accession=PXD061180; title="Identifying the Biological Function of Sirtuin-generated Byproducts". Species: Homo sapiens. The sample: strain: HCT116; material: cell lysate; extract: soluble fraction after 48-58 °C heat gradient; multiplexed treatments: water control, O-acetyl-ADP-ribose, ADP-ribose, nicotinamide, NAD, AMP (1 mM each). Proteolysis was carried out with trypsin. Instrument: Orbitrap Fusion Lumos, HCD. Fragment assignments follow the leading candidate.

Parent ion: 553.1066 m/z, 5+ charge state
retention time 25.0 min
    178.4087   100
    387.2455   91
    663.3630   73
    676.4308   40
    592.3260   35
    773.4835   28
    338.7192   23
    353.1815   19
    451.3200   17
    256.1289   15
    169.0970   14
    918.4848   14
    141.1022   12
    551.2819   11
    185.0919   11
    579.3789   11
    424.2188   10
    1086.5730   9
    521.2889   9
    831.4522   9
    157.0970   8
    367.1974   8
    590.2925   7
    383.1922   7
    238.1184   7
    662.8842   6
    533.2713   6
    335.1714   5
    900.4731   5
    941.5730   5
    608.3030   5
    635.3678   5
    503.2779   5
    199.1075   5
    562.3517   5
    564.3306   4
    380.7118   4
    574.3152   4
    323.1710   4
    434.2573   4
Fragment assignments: [(451.32, "y(1)"), (579.38, "y(2)"), (676.43, "y(3)"), (338.72, "y(3)++"), (773.48, "y(4)"), (387.25, "y(4)++"), (941.57, "y(6)"), (434.26, "b(1)"), (521.29, "b(2)"), (592.33, "b(3)"), (663.36, "b(4)"), (831.45, "b(6)"), (918.48, "b(7)"), (1086.57, "b(9)"), (562.35, "y(2)-NH3"), (503.28, "b(2)-H2O"), (574.32, "b(3)-H2O"), (900.47, "b(7)-H2O"), (564.33, "a(3)"), (635.37, "a(4)"), (141.10, "int(AP-CO)"), (157.10, "int(SP-CO)"), (169.10, "int(AP)"), (185.09, "int(SP)"), (199.11, "int(PT)"), (238.12, "int(PAS-H2O)"), (256.13, "int(PAS)"), (323.17, "int(PPQ)"), (353.18, "int(PASP)"), (367.20, "int(PTPA)"), (383.19, "int(PSPT)"), (424.22, "int(PASPA)"), (551.28, "int(PAPSPT)")]
Best hit: [TMTpro]-ESAAPASPAPSPAPSPTPAPPQK[TMTpro]
Confidence: very strong
Formula: C111[13C]14H199N27[15N]4O38; Monoisotopic mass: 2760.4943 Da; Explained intensity: 80%; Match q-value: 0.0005; From protein: MAP7 domain-containing protein 1 (MAP7D1, Q3KQU3); Protein positions: 538-560; Protein's organism: Homo sapiens; Residues the ladder does not order: P5-A6, P8-A9, P10-T17, P18-A19